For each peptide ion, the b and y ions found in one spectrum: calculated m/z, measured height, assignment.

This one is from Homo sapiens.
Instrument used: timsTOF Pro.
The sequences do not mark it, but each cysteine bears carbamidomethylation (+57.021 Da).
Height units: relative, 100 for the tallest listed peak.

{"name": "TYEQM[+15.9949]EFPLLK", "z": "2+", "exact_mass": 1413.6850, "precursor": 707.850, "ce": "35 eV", "msms": [[260.197, 60, "y2"], [265.118, 63, "b2"], [373.281, 48, "y3"], [394.161, 47, "b3"], [470.334, 100, "y4"], [522.219, 52, "b4"], [617.402, 45, "y5"], [669.255, 29, "b5"], [746.445, 41, "y6"], [798.297, 23, "b6"], [893.480, 45, "y7"], [1021.539, 9, "y8"], [1150.581, 30, "y9"], [1155.503, 44, "b9"], [1268.587, 38, "b10"]]}

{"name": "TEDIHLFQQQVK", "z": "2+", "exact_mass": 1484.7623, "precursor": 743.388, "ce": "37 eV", "msms": [[231.098, 41, "b2"], [346.124, 100, "b3"], [459.209, 6, "b4"], [502.298, 22, "y4"], [596.267, 14, "b5"], [630.357, 39, "y5"], [709.352, 27, "b6"], [777.425, 20, "y6"], [856.420, 22, "b7"], [890.509, 29, "y7"], [984.479, 39, "b8"], [1027.568, 21, "y8"], [1112.537, 47, "b9"], [1339.664, 44, "b11"]]}

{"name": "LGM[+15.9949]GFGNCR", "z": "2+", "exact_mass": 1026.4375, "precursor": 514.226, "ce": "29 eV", "msms": [[318.148, 12, "b3"], [335.150, 47, "y2"], [375.170, 25, "b4"], [449.193, 24, "y3"], [506.214, 47, "y4"], [522.238, 13, "b5"], [653.282, 38, "y5"], [693.302, 22, "b7"], [710.304, 100, "y6"], [857.339, 19, "y7"], [914.361, 5, "y8"]]}

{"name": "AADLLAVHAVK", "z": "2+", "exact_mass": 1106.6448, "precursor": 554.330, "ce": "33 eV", "msms": [[258.108, 97, "b3"], [371.193, 79, "b4"], [454.277, 30, "y4"], [484.277, 75, "b5"], [553.346, 87, "y5"], [624.383, 68, "y6"], [737.467, 100, "y7"], [791.441, 56, "b8"], [850.551, 26, "y8"], [862.478, 25, "b9"], [965.578, 98, "y9"]]}

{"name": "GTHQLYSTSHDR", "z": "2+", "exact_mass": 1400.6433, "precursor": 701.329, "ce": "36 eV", "msms": [[424.194, 81, "b4"], [514.237, 74, "y4"], [537.278, 100, "b5"], [865.380, 46, "y7"], [978.464, 77, "y8"], [1106.522, 77, "y9"]]}

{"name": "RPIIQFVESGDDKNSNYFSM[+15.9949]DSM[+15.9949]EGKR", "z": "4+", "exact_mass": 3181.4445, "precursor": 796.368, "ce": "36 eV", "msms": [[254.161, 37, "b2"], [318.660, 54, "y5²⁺"], [360.235, 47, "y3"], [362.176, 81, "y6²⁺"], [367.245, 64, "b3"], [378.232, 86, "b6²⁺"], [427.766, 55, "b7²⁺"], [480.329, 76, "b4"], [489.278, 56, "y4"], [492.287, 62, "b8²⁺"], [535.803, 66, "b9²⁺"], [564.314, 100, "b10²⁺"], [608.388, 55, "b5"], [610.258, 69, "y10²⁺"], [636.313, 47, "y5"], [723.345, 49, "y6"], [748.811, 58, "y12²⁺"], [755.456, 44, "b6"], [792.327, 62, "y13²⁺"], [838.372, 25, "y7"], [854.525, 55, "b7"], [900.947, 57, "b16²⁺"], [913.396, 55, "y15²⁺"], [970.909, 22, "y16²⁺"], [982.479, 46, "b17²⁺"], [983.567, 52, "b8"], [985.408, 100, "y8"], [1056.013, 43, "b18²⁺"], [1072.440, 28, "y9"], [1100.449, 37, "y19²⁺"], [1127.621, 26, "b10"], [1164.971, 58, "y20²⁺"], [1214.505, 48, "y21²⁺"], [1219.508, 37, "y10"], [1242.648, 21, "b11"]]}

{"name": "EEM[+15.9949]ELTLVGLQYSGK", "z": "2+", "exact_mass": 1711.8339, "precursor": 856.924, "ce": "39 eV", "msms": [[406.128, 58, "b3"], [454.230, 46, "y4"], [535.170, 18, "b4"], [582.288, 80, "y5"], [648.255, 8, "b5"], [695.372, 45, "y6"], [749.302, 27, "b6"], [752.394, 100, "y7"], [851.462, 67, "y8"], [862.386, 49, "b7"], [961.455, 54, "b8"], [964.546, 31, "y9"], [1065.594, 41, "y10"], [1131.560, 29, "b10"], [1178.678, 25, "y11"], [1307.721, 9, "y12"]]}

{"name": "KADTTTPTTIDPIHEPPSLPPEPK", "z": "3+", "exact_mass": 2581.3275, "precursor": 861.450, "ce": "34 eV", "msms": [[244.166, 100, "y2"], [470.261, 22, "y4"], [517.262, 65, "b5"], [567.314, 25, "y5"], [719.390, 47, "y13²⁺"], [746.886, 68, "b14²⁺"], [811.407, 63, "b15²⁺"], [917.457, 22, "b9"], [961.535, 43, "y9"], [983.020, 41, "y18²⁺"]]}